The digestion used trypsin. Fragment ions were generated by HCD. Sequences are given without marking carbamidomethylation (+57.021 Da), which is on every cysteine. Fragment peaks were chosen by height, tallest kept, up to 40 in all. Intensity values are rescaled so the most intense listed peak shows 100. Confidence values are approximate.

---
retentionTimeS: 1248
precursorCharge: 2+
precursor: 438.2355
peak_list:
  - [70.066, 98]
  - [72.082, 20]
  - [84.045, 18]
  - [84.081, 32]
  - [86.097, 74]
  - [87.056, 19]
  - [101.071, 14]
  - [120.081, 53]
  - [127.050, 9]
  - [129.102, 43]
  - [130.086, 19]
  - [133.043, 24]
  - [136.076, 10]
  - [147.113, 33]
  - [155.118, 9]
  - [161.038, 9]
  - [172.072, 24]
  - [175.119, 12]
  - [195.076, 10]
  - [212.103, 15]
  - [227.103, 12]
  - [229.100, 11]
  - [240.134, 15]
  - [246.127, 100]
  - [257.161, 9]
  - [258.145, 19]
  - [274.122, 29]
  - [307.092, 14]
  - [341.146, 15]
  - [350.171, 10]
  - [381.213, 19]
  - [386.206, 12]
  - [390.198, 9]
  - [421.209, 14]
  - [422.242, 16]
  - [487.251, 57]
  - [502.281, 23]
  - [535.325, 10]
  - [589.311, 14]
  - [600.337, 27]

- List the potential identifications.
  {"NPEIFQK": "very strong, 99%"}

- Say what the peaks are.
  70.066 immonium P | 86.097 immonium L/I | 120.081 immonium F | 129.102 y1-H2O | 147.113 y1 | 84.081 immonium K-NH3 | 130.086 y1-NH3 | 381.213 y6^2 | 258.145 y2-NH3 | 87.056 a1 | 84.045 immonium E-H2O | 422.242 y3 | 212.103 b2 | 341.146 b3 | 101.071 immonium Q | 227.103 PE internal | 195.076 b2-NH3 | 535.325 y4 | 257.161 y2-H2O

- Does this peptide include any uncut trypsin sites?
  Zero missed sites.